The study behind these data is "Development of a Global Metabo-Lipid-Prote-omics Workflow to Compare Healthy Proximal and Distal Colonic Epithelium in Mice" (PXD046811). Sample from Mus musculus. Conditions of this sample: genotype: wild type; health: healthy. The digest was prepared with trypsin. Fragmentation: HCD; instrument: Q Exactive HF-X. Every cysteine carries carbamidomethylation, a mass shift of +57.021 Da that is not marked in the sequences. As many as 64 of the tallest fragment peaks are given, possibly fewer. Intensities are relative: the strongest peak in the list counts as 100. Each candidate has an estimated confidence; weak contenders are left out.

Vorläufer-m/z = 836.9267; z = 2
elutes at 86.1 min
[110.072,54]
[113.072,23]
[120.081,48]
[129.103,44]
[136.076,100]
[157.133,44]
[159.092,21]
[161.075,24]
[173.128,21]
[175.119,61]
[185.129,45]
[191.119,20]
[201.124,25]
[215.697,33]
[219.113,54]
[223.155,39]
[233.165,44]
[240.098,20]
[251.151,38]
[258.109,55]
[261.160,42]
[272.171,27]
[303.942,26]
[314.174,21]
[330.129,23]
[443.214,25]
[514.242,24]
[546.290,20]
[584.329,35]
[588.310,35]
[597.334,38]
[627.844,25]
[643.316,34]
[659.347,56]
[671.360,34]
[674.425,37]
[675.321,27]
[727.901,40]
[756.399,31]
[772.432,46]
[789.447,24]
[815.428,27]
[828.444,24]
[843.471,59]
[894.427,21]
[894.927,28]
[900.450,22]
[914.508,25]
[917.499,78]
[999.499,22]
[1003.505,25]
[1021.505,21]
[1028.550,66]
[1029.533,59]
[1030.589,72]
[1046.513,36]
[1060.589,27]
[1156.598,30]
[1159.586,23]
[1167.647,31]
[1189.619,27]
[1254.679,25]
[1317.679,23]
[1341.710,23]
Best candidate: ALEEALEAK(carb)EELER, 90%
Molecular formula: C70H117N19O28
Explained intensity: 14%
Protein match: Myosin-11 (Myh11, O08638)
Species: Mus musculus
Stretches of unproven order: A1-L2, E7-K9, E11-E13
Annotation: 175.119 y1; 185.129 b2; 157.133 a2; 1046.513 y8; 675.321 y5; 443.214 b4; 1159.586 y9; 900.450 y7-NH3; 314.174 b3; 546.290 y4